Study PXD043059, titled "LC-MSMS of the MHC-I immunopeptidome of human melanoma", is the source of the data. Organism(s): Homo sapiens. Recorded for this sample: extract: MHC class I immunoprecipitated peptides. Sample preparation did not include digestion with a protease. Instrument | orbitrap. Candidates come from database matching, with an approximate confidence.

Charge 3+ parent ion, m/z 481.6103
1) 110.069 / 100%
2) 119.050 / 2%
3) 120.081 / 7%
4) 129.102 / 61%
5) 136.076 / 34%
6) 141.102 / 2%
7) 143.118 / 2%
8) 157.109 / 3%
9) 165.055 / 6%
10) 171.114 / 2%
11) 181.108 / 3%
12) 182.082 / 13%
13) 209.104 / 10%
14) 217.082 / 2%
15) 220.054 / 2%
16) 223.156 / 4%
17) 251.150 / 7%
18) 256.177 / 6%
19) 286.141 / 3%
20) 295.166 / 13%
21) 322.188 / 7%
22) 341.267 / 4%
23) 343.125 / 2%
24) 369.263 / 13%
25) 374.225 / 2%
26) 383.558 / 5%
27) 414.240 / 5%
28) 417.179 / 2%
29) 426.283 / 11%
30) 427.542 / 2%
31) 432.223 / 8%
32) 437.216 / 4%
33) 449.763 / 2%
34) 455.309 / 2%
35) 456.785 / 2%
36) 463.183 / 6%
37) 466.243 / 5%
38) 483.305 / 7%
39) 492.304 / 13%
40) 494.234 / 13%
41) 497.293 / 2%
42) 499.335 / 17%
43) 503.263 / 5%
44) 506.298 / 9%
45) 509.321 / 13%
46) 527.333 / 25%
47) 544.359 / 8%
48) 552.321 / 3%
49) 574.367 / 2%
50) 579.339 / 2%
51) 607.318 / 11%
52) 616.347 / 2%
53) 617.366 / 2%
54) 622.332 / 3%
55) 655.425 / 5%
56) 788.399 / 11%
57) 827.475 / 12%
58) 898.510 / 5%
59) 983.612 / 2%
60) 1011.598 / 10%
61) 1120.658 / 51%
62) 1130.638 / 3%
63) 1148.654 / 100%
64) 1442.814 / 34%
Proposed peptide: RVIGTKGDIAHIY (near certain)
Calculated mass: 1441.8041 Da; Precursor mass error: +3.4 ppm; Explained intensity: 62%; Cleavages seen: 10 of 12; Protein's organism: Homo sapiens; Measured neutral mass: 1441.809 Da; Order not shown by the fragments: R1-V2, G7-D8
Peak identities:
  120.081 b2-NH3++
  136.076 imm(Y)
  143.118 internal IG-CO
  171.114 internal IG
  181.108 internal AH-CO
  182.082 y1
  209.104 internal AH
  223.156 internal HI-CO
  251.150 internal HI
  256.177 b2
  286.141 internal GDI
  295.166 y2
  322.188 internal IAH
  341.267 a3
  369.263 b3
  414.240 b8++
  426.283 b4
  432.223 y3
  437.216 internal DIAH
  497.293 b10-H2O++
  499.335 a5
  503.263 y4
  506.298 b10++
  509.321 b5-H2O
  527.333 b5
  616.347 y5
  655.425 b6
  788.399 y7
  827.475 b8
  1011.598 b10
  1120.658 a11
  1130.638 b11-H2O
  1148.654 b11
  1442.814 p